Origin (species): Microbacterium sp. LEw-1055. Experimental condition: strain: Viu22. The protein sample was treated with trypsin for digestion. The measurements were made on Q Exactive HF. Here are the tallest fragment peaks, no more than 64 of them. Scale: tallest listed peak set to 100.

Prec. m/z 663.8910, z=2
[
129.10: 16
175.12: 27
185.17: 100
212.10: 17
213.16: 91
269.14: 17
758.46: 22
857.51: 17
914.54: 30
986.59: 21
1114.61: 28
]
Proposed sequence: LVEAGVENIKVR
ID confidence: probable, 90%
PTMs: none
Chemical formula: C58H103N17O18
Error: +0.6 ppm
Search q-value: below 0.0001
Measured neutral mass: 1325.767 Da
Peak annotations:
ion	m/z
a2	185.17
b2	213.16
y8	914.54
y10	1114.61
y1	175.12
y6	758.46
y7	857.51